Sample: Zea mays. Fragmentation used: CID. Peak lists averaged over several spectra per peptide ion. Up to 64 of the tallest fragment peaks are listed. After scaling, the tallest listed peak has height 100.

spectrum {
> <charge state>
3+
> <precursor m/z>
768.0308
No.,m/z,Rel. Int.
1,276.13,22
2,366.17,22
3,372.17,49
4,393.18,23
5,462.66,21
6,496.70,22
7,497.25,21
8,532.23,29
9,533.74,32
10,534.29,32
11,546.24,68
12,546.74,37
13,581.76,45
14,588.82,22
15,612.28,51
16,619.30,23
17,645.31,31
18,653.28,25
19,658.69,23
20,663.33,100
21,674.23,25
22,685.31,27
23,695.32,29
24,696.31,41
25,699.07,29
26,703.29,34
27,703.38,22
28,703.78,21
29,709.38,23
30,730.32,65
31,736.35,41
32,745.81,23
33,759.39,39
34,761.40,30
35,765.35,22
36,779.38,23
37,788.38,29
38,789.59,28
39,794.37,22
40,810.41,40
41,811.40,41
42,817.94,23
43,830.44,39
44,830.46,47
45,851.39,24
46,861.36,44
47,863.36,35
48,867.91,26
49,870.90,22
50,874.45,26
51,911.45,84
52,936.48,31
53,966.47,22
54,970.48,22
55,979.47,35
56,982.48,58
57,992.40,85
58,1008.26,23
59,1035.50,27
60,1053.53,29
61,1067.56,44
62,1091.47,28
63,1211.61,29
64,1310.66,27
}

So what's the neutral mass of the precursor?
The expression (m/z − 1.00728) × 3 evaluates to 2301.071 Da.

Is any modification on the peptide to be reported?
Yes, the peptide has carbamidomethylation on C6.

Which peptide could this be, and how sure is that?
RGVAAC(cam)DMMVASAATFPYVER (prob. 0.99)

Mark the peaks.
y5: 663.33
y6: 810.41
y7: 911.45
y8: 982.48
y9: 1053.53
y11: 1211.61
y12: 1310.66
b7: 730.32
b8: 861.36
b9: 992.40
b9++: 496.70
b10: 1091.47
b10++: 546.24
b11++: 581.76
b14++: 696.31
y9-H2O: 1035.50
b10++ isotope: 546.74
y6 isotope: 811.40

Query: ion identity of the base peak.
Peak at m/z 663.33, assigned y5: the last 5 residues (PYVER), charge 1+.

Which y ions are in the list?
y5, y6, y7, y8, y9, y11 and y12.

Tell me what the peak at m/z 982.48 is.
That peak, m/z 982.48, is y8: the last 8 residues (ATFPYVER), charge 1+.

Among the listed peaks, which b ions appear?
b7, b8, b9, b10, b11 and b14.